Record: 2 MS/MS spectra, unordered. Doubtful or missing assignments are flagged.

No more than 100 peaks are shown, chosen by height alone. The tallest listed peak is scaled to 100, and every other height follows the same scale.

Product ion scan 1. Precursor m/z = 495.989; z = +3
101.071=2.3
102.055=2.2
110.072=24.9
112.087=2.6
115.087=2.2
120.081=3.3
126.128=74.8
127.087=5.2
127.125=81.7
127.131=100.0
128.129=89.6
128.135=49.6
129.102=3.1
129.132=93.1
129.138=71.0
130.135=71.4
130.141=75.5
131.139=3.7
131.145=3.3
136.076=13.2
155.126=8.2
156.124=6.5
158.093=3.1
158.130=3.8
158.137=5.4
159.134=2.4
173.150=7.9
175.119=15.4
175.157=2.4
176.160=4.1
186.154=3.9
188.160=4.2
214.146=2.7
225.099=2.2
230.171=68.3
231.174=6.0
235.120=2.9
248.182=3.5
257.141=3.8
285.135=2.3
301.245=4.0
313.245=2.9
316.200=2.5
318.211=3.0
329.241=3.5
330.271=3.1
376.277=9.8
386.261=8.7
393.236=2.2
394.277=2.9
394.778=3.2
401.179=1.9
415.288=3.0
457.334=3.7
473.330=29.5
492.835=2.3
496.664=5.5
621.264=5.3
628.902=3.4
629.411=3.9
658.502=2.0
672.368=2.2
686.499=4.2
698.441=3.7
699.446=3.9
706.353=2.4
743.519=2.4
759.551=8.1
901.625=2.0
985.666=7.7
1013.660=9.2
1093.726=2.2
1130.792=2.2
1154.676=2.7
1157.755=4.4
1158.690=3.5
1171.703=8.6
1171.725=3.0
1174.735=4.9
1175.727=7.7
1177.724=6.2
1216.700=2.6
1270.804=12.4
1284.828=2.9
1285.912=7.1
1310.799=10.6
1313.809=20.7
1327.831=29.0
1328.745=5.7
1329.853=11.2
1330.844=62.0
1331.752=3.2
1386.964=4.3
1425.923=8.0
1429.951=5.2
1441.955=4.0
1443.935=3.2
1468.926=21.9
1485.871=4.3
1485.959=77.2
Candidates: not identified

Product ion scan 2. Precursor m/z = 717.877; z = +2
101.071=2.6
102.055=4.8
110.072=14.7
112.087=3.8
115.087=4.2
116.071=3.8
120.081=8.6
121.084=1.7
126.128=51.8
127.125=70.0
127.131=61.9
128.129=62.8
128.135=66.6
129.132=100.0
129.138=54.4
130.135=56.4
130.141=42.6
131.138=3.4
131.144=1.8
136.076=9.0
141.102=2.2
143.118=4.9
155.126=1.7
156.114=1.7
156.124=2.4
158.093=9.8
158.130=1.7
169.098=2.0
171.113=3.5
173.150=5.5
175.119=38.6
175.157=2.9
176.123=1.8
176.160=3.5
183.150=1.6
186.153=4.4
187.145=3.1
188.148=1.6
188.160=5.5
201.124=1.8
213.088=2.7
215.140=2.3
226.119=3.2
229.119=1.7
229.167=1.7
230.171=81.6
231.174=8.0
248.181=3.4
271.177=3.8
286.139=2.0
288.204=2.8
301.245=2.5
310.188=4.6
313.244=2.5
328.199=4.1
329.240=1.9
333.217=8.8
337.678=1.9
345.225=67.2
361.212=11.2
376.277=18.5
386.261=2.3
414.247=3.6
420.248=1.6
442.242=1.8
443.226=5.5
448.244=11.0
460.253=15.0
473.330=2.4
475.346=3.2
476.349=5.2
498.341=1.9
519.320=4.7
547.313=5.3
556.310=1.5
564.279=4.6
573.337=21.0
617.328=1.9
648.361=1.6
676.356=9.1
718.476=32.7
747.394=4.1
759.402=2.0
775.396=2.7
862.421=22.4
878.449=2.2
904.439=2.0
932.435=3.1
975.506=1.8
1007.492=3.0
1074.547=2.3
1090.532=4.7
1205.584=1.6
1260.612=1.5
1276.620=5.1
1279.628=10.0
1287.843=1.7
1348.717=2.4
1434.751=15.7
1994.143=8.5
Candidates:
1. [TMT6plex]-DAMITVDDGIR (0.80)
2. anything else (0.20)
What each peak is: 129.132: tag reporter; 230.171: cleaved tag; 127.125: tag reporter; 345.225: y3; 128.135: tag reporter; 128.129: tag reporter; 127.131: tag reporter; 130.135: tag reporter; 129.138: tag reporter; 126.128: tag reporter; 130.141: tag reporter; 175.119: y1; 1434.751: precursor; 460.253: y4; 158.093: y1-NH3; 231.174: cleaved tag isotope; 443.226: y4-NH3; 1090.532: b8; 328.199: y3-NH3; 112.087: Imm-R-NH3; 271.177: y2-NH3; 131.138: tag reporter; 288.204: y2; 775.396: y7; 286.139: int(DGI); 337.678: y6++; 442.242: y4-H2O; 131.144: tag reporter; 975.506: b7; 176.123: y1 isotope

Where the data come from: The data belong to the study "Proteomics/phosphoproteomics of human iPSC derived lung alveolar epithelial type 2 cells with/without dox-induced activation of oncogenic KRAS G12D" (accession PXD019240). The sample under study is from Homo sapiens. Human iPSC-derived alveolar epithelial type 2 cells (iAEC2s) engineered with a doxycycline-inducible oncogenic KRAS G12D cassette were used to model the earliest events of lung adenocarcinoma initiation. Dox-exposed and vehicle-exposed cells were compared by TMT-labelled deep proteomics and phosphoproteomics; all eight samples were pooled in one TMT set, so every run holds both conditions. Digestion was done with trypsin. Analysis was carried out on Q Exactive HF-X. Where isotope peaks gave a fragment's charge, it was converted to its singly charged m/z.